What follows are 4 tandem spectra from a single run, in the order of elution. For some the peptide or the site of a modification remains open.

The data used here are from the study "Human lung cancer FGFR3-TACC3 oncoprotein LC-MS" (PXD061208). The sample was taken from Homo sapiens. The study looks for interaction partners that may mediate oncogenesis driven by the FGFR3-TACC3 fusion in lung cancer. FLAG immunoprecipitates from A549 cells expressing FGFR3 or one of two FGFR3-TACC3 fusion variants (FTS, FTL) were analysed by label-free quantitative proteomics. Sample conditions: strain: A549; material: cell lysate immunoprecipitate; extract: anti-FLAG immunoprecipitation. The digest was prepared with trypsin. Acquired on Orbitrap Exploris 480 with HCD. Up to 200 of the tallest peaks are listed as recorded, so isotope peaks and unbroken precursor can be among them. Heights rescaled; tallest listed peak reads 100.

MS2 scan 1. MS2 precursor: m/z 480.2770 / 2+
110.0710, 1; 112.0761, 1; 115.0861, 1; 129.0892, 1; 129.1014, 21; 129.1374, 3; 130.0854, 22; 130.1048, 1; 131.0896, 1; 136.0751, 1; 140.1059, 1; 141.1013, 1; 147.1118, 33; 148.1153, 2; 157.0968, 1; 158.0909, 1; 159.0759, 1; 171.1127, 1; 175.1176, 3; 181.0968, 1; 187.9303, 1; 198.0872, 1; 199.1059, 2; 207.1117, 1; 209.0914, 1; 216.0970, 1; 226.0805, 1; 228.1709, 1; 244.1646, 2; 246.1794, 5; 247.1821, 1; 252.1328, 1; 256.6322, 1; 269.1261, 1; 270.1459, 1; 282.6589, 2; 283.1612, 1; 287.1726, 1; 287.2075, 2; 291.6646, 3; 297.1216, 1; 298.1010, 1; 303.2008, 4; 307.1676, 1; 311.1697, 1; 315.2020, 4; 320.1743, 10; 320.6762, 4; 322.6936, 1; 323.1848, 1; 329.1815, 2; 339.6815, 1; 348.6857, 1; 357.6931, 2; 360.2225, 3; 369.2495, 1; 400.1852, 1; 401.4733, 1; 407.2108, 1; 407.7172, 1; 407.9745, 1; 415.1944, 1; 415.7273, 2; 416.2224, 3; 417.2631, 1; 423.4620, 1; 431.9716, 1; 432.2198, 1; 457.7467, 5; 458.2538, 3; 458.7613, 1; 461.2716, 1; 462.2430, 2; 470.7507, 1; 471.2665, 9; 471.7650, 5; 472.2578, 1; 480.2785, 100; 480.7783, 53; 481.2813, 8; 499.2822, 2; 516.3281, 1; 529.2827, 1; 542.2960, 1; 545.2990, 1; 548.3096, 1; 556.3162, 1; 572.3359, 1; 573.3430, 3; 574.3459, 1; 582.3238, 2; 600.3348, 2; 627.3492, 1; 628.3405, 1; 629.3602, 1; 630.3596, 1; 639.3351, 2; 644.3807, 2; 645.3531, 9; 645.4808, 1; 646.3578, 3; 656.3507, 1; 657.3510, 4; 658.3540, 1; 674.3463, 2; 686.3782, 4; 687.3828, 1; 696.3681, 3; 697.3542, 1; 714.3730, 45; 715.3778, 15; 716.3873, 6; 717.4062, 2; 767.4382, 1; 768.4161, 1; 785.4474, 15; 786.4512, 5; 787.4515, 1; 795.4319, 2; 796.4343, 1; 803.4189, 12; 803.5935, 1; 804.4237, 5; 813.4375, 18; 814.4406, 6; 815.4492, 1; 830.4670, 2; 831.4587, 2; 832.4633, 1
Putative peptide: [+28.0313]-KSAPSTGGVK - strong, 85% / anything else - very weak, 15%
Mods: dimethylation on the N-terminus; Bonds covered: 9 of 9; Order not fixed by the main ion series: none
Fragment ions: y1 = 147.1118, y2 = 246.1794, y3 = 303.2008, y4 = 360.2225, y5 = 461.2716, y6 = 548.3096, y7 = 645.3531, y7²⁺ = 323.1848, y9 = 803.4189, b2 = 244.1646, b3 = 315.2020, b5 = 499.2822, b6 = 600.3348, b7 = 657.3510, b7²⁺ = 329.1815, b8 = 714.3730, b8²⁺ = 357.6931, b9 = 813.4375, y1-H2O = 129.1014, y1-NH3 = 130.0854, y2-H2O = 228.1709, y7-H2O = 627.3492, y7-NH3 = 628.3405, b6-H2O = 582.3238, b6-H2O²⁺ = 291.6646, b7-H2O = 639.3351, b7-H2O²⁺ = 320.1743, b8-H2O = 696.3681, b8-NH3 = 697.3542, b8-H2O²⁺ = 348.6857, b9-H2O = 795.4319, a1 = 129.1374, a3 = 287.2075, a6 = 572.3359, a7 = 629.3602, a8 = 686.3782, a9 = 785.4474, p-H2O²⁺ = 471.2665, p²⁺ = 480.2785, internal GV = 157.0968, internal SA = 159.0759, internal TGG-H2O = 198.0872, internal TGG = 216.0970, y1-H2O iso1 = 130.1048, y1-NH3 iso1 = 131.0896, y1 iso1 = 148.1153, y2 iso1 = 247.1821, b7-H2O²⁺ iso1 = 320.6762, p-H2O²⁺ iso1 = 471.7650, p²⁺ iso1 = 480.7783, p²⁺ iso2 = 481.2813, y7 iso1 = 646.3578, b7 iso1 = 658.3540, a8 iso1 = 687.3828, b8 iso1 = 715.3778, b8 iso2 = 716.3873, a9 iso1 = 786.4512, a9 iso2 = 787.4515, b9-H2O iso1 = 796.4343, y9 iso1 = 804.4237, b9 iso1 = 814.4406, b9 iso2 = 815.4492

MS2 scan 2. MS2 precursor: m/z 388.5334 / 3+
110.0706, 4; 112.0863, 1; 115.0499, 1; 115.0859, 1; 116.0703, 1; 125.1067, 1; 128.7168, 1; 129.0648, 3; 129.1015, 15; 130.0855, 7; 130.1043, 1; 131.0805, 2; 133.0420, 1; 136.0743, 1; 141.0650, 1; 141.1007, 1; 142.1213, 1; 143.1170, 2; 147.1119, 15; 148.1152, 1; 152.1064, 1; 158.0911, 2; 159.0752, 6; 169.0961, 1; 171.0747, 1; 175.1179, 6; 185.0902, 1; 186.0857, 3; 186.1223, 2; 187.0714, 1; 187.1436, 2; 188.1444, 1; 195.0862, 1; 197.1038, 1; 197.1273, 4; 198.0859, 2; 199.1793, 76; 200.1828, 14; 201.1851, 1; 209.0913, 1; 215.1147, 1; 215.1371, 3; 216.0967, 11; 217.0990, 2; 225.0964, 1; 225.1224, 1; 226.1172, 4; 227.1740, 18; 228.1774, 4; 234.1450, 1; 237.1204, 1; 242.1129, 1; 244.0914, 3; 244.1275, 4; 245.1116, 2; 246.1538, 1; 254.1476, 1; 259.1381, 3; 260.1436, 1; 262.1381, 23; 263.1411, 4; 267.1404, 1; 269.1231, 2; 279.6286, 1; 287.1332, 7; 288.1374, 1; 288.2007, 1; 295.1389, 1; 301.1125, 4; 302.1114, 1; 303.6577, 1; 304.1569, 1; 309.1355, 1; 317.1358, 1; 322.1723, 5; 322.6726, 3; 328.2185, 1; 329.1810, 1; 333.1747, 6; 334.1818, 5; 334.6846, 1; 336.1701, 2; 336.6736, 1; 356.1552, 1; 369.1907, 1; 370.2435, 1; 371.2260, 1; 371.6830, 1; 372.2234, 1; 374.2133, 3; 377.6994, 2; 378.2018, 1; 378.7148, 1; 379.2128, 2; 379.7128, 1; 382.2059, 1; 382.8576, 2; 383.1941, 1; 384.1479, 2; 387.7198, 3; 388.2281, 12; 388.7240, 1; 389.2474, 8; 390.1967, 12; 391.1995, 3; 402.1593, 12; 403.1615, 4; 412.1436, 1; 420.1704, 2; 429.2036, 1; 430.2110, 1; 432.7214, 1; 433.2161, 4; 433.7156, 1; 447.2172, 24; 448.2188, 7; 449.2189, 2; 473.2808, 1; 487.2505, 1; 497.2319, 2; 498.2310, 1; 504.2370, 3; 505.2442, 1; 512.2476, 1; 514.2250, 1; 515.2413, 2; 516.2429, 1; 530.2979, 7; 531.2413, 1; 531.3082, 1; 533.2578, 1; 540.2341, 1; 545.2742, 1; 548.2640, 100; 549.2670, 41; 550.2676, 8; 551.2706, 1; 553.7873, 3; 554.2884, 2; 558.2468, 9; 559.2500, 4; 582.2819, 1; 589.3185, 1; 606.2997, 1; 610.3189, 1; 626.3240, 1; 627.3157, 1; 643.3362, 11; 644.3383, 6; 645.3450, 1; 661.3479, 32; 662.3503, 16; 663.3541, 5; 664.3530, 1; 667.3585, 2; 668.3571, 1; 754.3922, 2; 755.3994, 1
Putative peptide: GQLQ[-17.0265]SHGVQAR - weak, 40% / anything else - weak, 60%
Fragment ions: y1 = 175.1179, y2 = 246.1538, y3 = 374.2133, y4 = 473.2808, y5 = 530.2979, y6 = 667.3585, y7 = 754.3922, y7²⁺ = 377.6994, y8²⁺ = 433.2161, y10²⁺ = 553.7873, b2 = 186.0857, b5 = 497.2319, y7-NH3²⁺ = 369.1907, y10-NH3²⁺ = 545.2742, b6-NH3²⁺ = 309.1355, a2 = 158.0911, p-NH3³⁺ = 382.8576, Imm-H = 110.0706, Imm-R-NH3 = 112.0863, y7²⁺ iso1 = 378.2018, p-NH3³⁺ iso1 = 383.1941, y8²⁺ iso1 = 433.7156, b5 iso1 = 498.2310, y10²⁺ iso1 = 554.2884, y6 iso1 = 668.3571, y7 iso1 = 755.3994

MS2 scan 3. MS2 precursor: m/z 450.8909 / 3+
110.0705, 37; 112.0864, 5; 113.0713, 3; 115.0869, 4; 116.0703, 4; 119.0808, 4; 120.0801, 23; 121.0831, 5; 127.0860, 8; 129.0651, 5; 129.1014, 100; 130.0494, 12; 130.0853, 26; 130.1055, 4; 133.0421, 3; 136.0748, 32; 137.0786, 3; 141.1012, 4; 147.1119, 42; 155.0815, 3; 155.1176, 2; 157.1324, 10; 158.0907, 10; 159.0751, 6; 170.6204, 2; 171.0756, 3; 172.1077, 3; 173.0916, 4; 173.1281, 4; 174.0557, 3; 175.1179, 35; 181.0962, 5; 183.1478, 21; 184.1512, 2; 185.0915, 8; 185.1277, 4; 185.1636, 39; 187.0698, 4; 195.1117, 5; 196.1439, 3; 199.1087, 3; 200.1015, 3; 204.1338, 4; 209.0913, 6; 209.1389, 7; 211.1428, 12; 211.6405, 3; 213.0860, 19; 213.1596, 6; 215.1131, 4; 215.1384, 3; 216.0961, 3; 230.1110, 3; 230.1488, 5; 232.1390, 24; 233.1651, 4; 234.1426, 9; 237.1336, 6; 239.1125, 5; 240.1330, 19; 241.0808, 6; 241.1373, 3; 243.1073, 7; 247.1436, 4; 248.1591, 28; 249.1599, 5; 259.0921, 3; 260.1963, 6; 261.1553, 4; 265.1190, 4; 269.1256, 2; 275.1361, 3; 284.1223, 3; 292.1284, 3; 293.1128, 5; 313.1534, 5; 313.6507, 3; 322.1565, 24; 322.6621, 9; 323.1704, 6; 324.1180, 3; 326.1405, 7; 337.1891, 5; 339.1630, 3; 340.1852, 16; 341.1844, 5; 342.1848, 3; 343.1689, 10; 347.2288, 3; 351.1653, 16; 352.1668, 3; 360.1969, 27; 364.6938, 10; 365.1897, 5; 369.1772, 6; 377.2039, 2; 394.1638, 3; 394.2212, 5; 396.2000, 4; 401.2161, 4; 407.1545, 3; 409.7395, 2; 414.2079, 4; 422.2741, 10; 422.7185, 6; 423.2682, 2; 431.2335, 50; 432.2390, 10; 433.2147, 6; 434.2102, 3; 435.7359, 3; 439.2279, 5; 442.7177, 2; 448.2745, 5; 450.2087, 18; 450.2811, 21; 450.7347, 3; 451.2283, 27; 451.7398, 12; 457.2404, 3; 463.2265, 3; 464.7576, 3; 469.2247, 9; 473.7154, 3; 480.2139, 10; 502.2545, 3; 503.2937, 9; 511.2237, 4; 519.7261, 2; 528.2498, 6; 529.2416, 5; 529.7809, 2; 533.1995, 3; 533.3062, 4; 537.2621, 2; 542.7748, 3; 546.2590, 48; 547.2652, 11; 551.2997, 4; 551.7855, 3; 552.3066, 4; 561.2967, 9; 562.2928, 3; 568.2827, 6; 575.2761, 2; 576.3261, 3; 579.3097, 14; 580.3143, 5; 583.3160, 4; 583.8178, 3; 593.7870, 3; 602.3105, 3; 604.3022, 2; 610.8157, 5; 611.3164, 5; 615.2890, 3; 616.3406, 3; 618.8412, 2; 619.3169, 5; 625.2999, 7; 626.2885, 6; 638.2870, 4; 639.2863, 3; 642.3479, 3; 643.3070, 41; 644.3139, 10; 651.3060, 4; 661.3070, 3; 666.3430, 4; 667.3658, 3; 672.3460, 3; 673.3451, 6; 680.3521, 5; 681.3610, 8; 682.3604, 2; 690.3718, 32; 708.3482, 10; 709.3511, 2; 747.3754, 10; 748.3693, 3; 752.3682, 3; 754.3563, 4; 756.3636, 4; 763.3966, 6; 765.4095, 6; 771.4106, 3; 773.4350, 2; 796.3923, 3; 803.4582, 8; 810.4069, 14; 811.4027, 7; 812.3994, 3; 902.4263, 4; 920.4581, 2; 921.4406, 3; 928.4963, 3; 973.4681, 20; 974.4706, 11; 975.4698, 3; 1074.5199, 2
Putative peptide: EKPLE[-18.0106]EPDAQGR - weak, 60% / E[-18.0106]KPLEEPDAQGR - very weak, 15% / EKPLEE[-18.0106]PDAQGR - very weak, 5% / anything else - very weak, 20%
Fragment ions (top candidate): y1 = 175.1179, y2 = 232.1390, y3 = 360.1969, y4 = 431.2335, y5 = 546.2590, y6 = 643.3070, y6²⁺ = 322.1565, y11²⁺ = 611.3164, b5 = 579.3097, b6 = 708.3482, y1-NH3 = 158.0907, y2-NH3 = 215.1131, y3-H2O = 342.1848, y3-NH3 = 343.1689, y4-NH3 = 414.2079, y5-H2O = 528.2498, y5-NH3²⁺ = 265.1190, y6-H2O = 625.2999, y6-NH3 = 626.2885, y6-H2O²⁺ = 313.1534, y11-H2O²⁺ = 602.3105, b2-H2O = 240.1330, b5-H2O = 561.2967, b8-H2O = 902.4263, a2 = 230.1488, a6 = 680.3521, internal PDA = 284.1223, Imm-R-NH3 = 112.0864, b2-H2O iso1 = 241.1373, y4 iso1 = 432.2390, y5 iso1 = 547.2652, b5 iso1 = 580.3143, y6 iso1 = 644.3139, b6 iso1 = 709.3511

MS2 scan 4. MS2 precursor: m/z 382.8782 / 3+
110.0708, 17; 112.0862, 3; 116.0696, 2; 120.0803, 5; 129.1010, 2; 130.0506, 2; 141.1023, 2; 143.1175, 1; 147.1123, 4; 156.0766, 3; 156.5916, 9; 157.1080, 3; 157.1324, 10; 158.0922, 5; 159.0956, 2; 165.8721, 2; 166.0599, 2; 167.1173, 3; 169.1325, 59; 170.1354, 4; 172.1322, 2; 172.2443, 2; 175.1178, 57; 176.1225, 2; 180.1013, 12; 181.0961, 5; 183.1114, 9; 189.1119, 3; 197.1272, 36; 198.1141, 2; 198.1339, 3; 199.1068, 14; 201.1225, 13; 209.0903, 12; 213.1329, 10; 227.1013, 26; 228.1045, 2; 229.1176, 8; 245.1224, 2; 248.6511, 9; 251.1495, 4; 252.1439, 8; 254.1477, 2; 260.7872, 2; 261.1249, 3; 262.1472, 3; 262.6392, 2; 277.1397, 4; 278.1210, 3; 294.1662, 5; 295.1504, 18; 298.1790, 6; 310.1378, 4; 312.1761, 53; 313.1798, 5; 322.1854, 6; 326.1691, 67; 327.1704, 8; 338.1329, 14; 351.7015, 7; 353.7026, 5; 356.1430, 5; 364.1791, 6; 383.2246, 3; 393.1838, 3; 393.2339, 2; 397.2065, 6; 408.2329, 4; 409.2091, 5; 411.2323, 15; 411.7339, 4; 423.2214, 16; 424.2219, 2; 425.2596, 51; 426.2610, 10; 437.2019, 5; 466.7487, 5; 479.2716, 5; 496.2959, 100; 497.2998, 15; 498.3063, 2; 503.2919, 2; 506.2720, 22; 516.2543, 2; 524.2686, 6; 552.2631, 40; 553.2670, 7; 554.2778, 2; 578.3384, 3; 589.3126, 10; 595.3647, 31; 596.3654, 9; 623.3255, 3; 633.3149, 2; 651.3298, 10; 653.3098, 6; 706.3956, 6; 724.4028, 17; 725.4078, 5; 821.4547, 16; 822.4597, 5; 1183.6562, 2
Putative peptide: PVEPEVAIHR - very strong, 99%
Mods: none; Bonds covered: 8 of 9; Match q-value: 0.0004; Order not fixed by the main ion series: P1-V2
Fragment ions: y1 = 175.1178, y2 = 312.1761, y2²⁺ = 156.5916, y3 = 425.2596, y3²⁺ = 213.1329, y4 = 496.2959, y4²⁺ = 248.6511, y5 = 595.3647, y6 = 724.4028, y7 = 821.4547, y7²⁺ = 411.2323, b2 = 197.1272, b3 = 326.1691, b4 = 423.2214, b5 = 552.2631, b6 = 651.3298, y1-H2O = 157.1080, y1-NH3 = 158.0922, y2-H2O = 294.1662, y2-NH3 = 295.1504, y3-NH3 = 408.2329, y4-NH3 = 479.2716, y5-NH3 = 578.3384, y6-H2O = 706.3956, y6-H2O²⁺ = 353.7026, y8-H2O²⁺ = 466.7487, b6-H2O = 633.3149, a2 = 169.1325, a5 = 524.2686, internal EP-CO = 199.1068, internal VE-CO = 201.1225, internal EP-H2O = 209.0903, internal EP = 227.1013, internal VE = 229.1176, internal IH = 251.1495, internal AIH = 322.1854, internal EPE-H2O = 338.1329, internal EPE = 356.1430, internal PEVA = 397.2065, Imm-H = 110.0708, Imm-R-NH3 = 112.0862, y1-NH3 iso1 = 159.0956, a2 iso1 = 170.1354, y1 iso1 = 176.1225, internal EP iso1 = 228.1045, y2 iso1 = 313.1798, b3 iso1 = 327.1704, y7²⁺ iso1 = 411.7339, b4 iso1 = 424.2219, y3 iso1 = 426.2610, y4 iso1 = 497.2998, y4 iso2 = 498.3063, b5 iso1 = 553.2670, y5 iso1 = 596.3654, y6 iso1 = 725.4078, y7 iso1 = 822.4597